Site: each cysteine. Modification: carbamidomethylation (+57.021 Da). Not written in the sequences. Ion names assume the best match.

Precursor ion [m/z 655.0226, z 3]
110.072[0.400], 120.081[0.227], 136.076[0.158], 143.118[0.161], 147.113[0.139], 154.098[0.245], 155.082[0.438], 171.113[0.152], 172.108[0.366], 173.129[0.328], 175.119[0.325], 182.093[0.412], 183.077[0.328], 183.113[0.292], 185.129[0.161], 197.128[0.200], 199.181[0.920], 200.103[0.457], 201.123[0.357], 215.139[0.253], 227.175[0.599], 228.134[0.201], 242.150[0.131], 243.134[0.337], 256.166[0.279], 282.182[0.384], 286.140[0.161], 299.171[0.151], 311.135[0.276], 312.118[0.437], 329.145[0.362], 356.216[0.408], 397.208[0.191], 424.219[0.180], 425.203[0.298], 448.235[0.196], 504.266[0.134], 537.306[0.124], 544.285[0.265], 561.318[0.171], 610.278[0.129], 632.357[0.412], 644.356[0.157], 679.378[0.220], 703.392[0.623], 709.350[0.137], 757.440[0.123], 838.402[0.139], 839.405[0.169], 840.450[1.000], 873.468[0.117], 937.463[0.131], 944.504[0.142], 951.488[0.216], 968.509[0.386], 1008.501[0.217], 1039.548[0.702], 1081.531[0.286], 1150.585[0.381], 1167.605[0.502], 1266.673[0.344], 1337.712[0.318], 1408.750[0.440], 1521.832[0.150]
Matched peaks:
ion	m/z
y8	840.450
int LL-28	199.181
y10	1039.548
y7	703.392
int LL	227.175
y11	1167.605
b2	200.103
y14	1408.750
b3-17	312.118
b2-18	182.093
y6	632.357
int ELL	356.216
Imm-H	110.072
y9	968.509
y11-17	1150.585
a2	172.108
b3	329.145
y12	1266.673
int EL	243.134
b2-17	183.077
y1	175.119
y13	1337.712
b4-17	425.203
int LAA	256.166
b3-18	311.135
int EL-28	215.139
b7-18	679.378
y9-17	951.488
int VQ	228.134
y4	448.235
b4-18	424.219
y5	561.318
int AV-28	143.118
int LA	185.129
int AV	171.113
int AVQ	299.171
y15	1521.832
int AAV	242.150
b5-18	537.306
Best match: QAELLAAVQAQHAALMAAR - 0.99
PTMs: none
Monoisotopic mass: 1962.0469 Da
Error: -0.5 ppm
Intensity explained: 72%
Bond coverage: 15 of 18
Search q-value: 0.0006

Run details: Organisms in this study: Spodoptera frugiperda and Trichoplusia ni. Conditions of this sample: strain: Sf21; material: cells; extract: tryptic peptides, high pH reversed-phase prefractionated; method: MaxQuant Andromeda peak list, HCD FTMS. Protease: trypsin. Note that fragments of known charge are reported as if singly charged.